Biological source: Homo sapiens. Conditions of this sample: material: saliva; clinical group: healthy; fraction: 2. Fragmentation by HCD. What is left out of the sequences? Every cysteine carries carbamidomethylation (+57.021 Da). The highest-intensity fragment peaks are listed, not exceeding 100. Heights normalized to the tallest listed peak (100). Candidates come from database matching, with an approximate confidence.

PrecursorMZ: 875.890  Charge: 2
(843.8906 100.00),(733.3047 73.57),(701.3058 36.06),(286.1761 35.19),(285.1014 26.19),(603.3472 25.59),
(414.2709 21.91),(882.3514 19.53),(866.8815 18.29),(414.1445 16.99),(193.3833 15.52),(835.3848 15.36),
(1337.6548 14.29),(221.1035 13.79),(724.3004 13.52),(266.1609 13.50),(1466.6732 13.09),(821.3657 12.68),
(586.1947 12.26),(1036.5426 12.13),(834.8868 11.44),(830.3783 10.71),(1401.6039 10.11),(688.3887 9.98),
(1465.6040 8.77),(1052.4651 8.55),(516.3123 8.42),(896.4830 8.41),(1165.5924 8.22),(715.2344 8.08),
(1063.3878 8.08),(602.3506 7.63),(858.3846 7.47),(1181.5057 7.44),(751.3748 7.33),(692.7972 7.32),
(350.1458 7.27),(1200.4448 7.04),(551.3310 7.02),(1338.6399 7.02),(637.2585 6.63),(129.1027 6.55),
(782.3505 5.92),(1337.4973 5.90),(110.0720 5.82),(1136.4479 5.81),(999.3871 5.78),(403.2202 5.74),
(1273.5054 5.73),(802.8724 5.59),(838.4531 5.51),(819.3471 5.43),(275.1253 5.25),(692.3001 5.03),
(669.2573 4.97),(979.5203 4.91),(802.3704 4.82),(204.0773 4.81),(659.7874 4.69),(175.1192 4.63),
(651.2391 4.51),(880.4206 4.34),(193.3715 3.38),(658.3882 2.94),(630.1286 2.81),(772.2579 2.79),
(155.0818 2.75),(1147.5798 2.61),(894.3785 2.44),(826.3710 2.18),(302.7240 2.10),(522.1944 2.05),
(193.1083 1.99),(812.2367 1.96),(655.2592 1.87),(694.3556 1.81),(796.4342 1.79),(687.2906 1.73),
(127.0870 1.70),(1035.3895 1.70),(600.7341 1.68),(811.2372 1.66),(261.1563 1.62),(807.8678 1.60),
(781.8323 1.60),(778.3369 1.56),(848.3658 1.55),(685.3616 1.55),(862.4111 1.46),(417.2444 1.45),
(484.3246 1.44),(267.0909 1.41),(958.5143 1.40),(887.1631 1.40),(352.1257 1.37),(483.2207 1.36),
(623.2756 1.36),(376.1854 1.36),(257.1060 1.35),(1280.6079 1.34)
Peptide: M[+15.9949]HEGDEGPGHHHKPGL (99%)
Modified residues: oxidation on M1
Chemical formula: C73H107N25O24S
Cleavages seen: 12 of 15
Protein: Protein S100-A9 (S100A9, P06702)
Neutral mass: 1749.765 Da
Peak identities:
| m/z | ion |
|---|---|
| 286.18 | y3 |
| 414.27 | y4 |
| 551.33 | y5 |
| 688.39 | y6 |
| 979.52 | y9 |
| 1036.54 | y10 |
| 1165.59 | y11 |
| 1280.61 | y12 |
| 1466.67 | y14 |
| 802.37 | y15 2+ |
| 285.10 | b2 |
| 414.14 | b3 |
| 586.19 | b5 |
| 715.23 | b6 |
| 772.26 | b7 |
| 1063.39 | b10 |
| 1200.44 | b11 |
| 600.73 | b11 2+ |
| 1337.50 | b12 |
| 669.26 | b12 2+ |
| 1465.60 | b13 |
| 733.30 | b13 2+ |
| 781.83 | b14 2+ |
| 1147.58 | y11-H2O |
| 221.10 | b2-CH4SO |
| 267.09 | b2-H2O |
| 350.15 | b3-CH4SO |
| 522.19 | b5-CH4SO |
| 651.24 | b6-CH4SO |
| 999.39 | b10-CH4SO |
| 1136.45 | b11-CH4SO |
| 1273.51 | b12-CH4SO |
| 1401.60 | b13-CH4SO |
| 724.30 | b13-H2O 2+ |
| 257.11 | a2 |
| 1035.39 | a10 |
| 843.89 | p-CH4SO 2+ |
| 866.88 | p-H2O 2+ |
| 127.09 | int(GP-CO) |
| 155.08 | int(GP) |
| 266.16 | int(HK) |
| 275.13 | int(HH) |
| 403.22 | int(HHK) |
| 694.36 | int(PGHHHK) |
| 110.07 | Imm-H |
| 802.87 | y15 2+ M+1 |